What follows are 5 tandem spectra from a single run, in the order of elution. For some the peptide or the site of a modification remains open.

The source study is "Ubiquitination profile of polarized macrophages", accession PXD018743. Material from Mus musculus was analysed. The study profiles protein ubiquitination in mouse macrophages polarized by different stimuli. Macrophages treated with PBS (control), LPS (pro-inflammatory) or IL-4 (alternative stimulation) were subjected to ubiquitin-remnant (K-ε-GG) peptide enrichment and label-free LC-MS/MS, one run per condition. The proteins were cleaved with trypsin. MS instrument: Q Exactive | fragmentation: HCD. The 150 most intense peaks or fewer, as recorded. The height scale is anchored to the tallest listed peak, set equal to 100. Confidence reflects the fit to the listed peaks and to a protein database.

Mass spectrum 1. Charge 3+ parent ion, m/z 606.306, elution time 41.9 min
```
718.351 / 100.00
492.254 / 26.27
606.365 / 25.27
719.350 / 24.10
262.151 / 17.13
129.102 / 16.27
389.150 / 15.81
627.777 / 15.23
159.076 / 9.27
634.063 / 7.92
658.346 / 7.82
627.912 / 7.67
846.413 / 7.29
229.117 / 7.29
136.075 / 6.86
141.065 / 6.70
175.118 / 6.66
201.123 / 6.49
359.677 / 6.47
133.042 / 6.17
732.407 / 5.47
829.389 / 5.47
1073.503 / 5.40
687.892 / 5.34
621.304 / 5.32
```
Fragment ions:
mz,ion
133.042,imm(C(cam))
136.075,imm(Y)
175.118,y1+
201.123,a2+
229.117,b2+
359.677,y6++
389.150,b3+
492.254,y4+
621.304,y5+
658.346,y10++
718.351,y6+
719.350,y6+ 13C
829.389,y7-NH3+
846.413,y7+
Plausible peptides:
1. IDC(cam)IK(gg)QVQPEGPYR	0.99

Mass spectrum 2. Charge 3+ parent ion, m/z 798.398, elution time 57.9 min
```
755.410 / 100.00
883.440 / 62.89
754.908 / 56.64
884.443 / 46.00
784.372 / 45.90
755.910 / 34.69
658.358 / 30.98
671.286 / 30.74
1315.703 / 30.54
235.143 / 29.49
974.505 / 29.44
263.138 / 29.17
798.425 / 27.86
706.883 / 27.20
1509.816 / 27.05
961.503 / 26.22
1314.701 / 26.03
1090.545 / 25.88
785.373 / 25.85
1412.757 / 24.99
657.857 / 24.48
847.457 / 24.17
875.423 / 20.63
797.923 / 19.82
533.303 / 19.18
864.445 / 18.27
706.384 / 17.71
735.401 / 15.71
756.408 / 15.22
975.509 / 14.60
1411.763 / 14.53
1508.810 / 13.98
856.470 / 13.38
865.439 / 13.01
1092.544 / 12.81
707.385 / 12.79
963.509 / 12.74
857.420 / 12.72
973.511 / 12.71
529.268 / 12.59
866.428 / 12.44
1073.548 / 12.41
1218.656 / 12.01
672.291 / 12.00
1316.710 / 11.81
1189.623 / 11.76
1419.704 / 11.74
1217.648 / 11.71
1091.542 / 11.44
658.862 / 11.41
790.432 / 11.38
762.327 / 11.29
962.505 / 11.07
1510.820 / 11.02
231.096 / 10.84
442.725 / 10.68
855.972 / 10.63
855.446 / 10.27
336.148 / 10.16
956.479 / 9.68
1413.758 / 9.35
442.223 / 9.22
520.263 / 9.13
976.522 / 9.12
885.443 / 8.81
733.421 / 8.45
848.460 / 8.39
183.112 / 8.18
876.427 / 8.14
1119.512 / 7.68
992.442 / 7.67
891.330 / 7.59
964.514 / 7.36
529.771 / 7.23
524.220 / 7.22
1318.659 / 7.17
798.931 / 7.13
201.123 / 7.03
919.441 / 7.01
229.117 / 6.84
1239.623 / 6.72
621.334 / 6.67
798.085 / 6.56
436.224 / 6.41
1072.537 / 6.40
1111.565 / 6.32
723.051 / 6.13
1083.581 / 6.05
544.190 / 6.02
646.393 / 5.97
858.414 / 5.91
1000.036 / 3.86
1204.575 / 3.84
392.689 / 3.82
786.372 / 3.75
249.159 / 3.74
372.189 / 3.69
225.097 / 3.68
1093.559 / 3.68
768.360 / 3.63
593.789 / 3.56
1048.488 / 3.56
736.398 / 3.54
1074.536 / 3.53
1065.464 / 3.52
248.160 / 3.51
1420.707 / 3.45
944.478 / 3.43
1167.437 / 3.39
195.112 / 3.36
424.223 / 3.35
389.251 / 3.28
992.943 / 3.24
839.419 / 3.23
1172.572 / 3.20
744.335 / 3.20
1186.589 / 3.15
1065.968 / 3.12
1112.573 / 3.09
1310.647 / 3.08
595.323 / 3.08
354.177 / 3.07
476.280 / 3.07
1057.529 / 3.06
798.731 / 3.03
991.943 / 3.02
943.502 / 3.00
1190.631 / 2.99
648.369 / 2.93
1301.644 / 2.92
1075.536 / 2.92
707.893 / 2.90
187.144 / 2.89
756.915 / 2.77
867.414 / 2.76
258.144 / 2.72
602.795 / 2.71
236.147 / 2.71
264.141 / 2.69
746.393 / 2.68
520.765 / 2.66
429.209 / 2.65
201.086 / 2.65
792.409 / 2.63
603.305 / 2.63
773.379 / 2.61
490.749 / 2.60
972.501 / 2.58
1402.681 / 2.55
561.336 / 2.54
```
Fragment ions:
mz,ion
258.144,internal GSL
354.177,b2-H2O+
372.189,b2+
389.251,y2+
429.209,b3+
476.280,y3+
529.268,b9-H2O++
529.771,b9-H2O++ 13C
533.303,y4+
593.789,b10-H2O++
595.323,y11++
602.795,b10++
646.393,y5+
733.421,y6+
744.335,b6-H2O+
762.327,b6+
790.432,y7+
792.409,precursor-H2O+++
847.457,y8+
848.460,y8+ 13C
857.420,b7-H2O+
875.423,b7+
876.427,b7+ 13C
943.502,y9-H2O+
944.478,y9-NH3+
956.479,b8-H2O+
961.503,y9+
962.505,y9+ 13C
963.509,y9+ 13C2
964.514,y9+ 13C3
974.505,b8+
975.509,b8+ 13C
1057.529,b9-H2O+
1072.537,y10-H2O+
1090.545,y10+
1091.542,y10+ 13C
1092.544,y10+ 13C2
1172.572,y11-NH3+
1186.589,b10-H2O+
1189.623,y11+
1190.631,y11+ 13C
1204.575,b10+
1301.644,y12-NH3+
1318.659,y12+
1402.681,y13-NH3+
1419.704,y13+
1420.707,y13+ 13C
Plausible peptides:
1. EK(gg)GADFLVTEVENGGSLGSK(gg)K	0.70

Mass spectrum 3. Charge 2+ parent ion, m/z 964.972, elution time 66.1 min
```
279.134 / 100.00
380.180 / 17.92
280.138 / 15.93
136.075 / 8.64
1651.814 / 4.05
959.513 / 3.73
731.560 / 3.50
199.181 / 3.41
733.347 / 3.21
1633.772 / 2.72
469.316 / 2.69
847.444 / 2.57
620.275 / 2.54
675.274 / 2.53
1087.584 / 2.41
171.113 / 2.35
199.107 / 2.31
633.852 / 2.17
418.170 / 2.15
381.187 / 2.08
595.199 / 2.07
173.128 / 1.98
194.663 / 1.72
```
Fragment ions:
mz,ion
136.075,imm(Y)
171.113,internal TP-CO
199.107,internal TP
199.181,a2+
279.134,y2+
280.138,y2+ 13C
380.180,y3+
381.187,y3+ 13C
469.316,b3+
959.513,b7+
1087.584,b8+
1633.772,b13-NH3+
Plausible peptides:
1. LIK(gg)DDFLQQNGYTPY	0.90

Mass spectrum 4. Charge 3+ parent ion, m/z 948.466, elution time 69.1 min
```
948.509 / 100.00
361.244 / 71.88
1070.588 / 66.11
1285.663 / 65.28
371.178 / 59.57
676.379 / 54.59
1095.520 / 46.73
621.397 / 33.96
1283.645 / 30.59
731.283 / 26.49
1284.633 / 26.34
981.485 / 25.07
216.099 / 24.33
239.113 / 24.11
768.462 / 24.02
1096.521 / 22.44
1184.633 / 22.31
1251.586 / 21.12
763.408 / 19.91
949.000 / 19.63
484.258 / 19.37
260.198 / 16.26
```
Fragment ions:
mz,ion
216.099,internal NT
239.113,b2+
260.198,y2+
361.244,y3+
621.397,y5+
676.379,b7+
763.408,b8+
768.462,y6+
981.485,b10+
1070.588,y9+
1095.520,b11+
1096.521,b11+ 13C
1184.633,y10+
1285.663,y11+
Plausible peptides:
1. HTGPGLLSM(ox)ANYGQNTNSSQFFITLK selected as M+1	0.90

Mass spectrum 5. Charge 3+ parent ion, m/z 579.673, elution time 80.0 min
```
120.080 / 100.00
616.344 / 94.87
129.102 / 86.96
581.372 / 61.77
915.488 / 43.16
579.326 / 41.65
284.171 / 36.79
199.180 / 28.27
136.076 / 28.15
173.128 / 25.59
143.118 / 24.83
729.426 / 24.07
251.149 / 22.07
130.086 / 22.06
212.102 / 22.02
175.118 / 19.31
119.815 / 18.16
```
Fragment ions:
mz,ion
129.102,y1-H2O+
130.086,y1-NH3+
251.149,internal LH
284.171,y2+
581.372,y5+
616.344,b5+
729.426,b6+
915.488,b8+
Plausible peptides:
1. KW(diox)VGILEGLQAILHK	0.35